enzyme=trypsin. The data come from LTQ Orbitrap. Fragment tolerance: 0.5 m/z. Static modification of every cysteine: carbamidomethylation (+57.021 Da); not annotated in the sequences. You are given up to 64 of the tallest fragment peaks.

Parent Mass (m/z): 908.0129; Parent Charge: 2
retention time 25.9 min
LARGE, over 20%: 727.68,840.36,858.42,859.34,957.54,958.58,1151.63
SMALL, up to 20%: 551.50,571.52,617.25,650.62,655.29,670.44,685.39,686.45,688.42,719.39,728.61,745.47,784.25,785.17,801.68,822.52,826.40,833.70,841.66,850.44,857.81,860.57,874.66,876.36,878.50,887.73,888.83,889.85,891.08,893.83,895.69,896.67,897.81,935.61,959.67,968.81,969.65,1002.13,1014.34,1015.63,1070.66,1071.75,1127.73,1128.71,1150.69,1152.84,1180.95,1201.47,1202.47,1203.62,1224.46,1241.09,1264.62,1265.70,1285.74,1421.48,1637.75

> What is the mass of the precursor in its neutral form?
1814.011 Da, calculated as (m/z − 1.00728) × 2.

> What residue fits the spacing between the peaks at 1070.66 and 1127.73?
Difference 57.07, in line with glycine (G) (residue mass 57.02).

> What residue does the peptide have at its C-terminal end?
R = arginine.

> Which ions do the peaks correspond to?
551.50 is y4, 650.62 is y5 +V, 957.54 is y8 +PPL, 1070.66 is y9 +L, 1127.73 is y10 +G, 1285.74 is y12 +SA, 727.68 is y14²⁺ +PA, 784.25 is y15²⁺ +L, 617.25 is b6, 688.42 is b7 +A, 858.42 is b9 +GL, 670.44 is b7-H2O, 840.36 is b9-H2O, 859.34 is b9 isotope, 958.58 is y8 isotope, 1128.71 is y10 isotope

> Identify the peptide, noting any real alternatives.
TFLPASAGLPPLVNYVR 99%

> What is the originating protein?
Coatomer subunit alpha (LEL_01468, A0A168KN99, Akanthomyces lecanii), residues 961 to 977.

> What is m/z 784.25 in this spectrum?
The peak at m/z 784.25 is assigned to y15²⁺, which represents the last 15 residues (LPASAGLPPLVNYVR), charge 2+.